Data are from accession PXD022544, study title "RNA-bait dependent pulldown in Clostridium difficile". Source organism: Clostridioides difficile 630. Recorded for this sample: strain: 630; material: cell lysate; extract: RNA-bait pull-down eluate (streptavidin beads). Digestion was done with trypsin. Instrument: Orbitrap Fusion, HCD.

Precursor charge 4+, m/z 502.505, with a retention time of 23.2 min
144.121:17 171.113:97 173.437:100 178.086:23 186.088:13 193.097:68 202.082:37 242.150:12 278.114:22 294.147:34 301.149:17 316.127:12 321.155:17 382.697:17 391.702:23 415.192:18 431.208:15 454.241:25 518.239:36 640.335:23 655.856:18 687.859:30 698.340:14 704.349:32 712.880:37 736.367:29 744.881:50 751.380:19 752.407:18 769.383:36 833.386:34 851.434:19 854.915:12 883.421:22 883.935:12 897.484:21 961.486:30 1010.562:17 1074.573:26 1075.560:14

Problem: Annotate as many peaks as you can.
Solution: y(2) +M[+15.9949]K at 294.147; y(3) +H at 431.208; y(4) +S at 518.239; y(6) +SV at 704.349; y(7) +E at 833.386; y(8) +K at 961.486; y(9) +L at 1074.573; y(12)²⁺ +SNV at 687.859; y(13)²⁺ +N at 744.881; y(15)²⁺ +GY at 854.915; y(16)²⁺ +G at 883.421; b(2) +GL at 171.113; b(3) +A at 242.150; y(4)-CH4SO at 454.241; y(7)-CH4SO at 769.383; y(8)-CH4SO at 897.484; y(9)-CH4SO at 1010.562; y(12)-CH4SO²⁺ at 655.856; y(13)-CH4SO²⁺ at 712.880; y(16)-CH4SO²⁺ at 851.434; b(15)-H2O²⁺ at 736.367; internal AGG at 186.088; internal NS at 202.082; internal YN at 278.114; internal SNV at 301.149; internal NSN at 316.127; internal NSNV at 415.192

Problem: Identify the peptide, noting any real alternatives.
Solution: GLAGGYNSNVLKESVSHM[+15.9949]K
Match confidence: 99%

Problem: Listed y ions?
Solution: y2, y3, y4, y6, y7, y8, y9, y12, y13, y15 and y16.